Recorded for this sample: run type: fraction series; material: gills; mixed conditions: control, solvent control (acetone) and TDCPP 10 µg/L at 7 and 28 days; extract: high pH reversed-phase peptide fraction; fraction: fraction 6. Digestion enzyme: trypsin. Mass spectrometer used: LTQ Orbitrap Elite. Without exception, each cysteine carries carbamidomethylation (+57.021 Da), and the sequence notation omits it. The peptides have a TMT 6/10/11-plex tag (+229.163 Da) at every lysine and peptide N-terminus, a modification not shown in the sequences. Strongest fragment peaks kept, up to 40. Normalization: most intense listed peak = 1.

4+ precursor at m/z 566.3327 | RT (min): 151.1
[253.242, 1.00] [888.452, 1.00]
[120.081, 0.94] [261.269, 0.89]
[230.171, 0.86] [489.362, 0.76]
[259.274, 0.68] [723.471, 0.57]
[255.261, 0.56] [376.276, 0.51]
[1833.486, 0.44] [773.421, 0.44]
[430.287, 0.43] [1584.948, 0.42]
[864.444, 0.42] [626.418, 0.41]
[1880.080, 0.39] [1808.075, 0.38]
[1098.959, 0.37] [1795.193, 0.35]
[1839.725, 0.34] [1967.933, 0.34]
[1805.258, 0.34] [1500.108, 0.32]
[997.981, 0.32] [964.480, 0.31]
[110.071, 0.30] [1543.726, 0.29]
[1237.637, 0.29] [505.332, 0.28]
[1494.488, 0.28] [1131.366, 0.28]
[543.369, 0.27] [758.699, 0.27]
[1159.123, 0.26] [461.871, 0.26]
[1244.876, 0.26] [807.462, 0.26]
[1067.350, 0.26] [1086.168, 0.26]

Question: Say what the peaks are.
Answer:
y1 +K 376.28
y2 +L 489.36
y3 +H 626.42
y4 +P 723.47
b2 +SI 430.29
b3 +L 543.37
b5 +DD 773.42
b6 +D 888.45
imm H 110.07
imm F 120.08
whole tag 230.17

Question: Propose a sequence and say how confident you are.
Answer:
  SILDDDFKFPHLK (99%)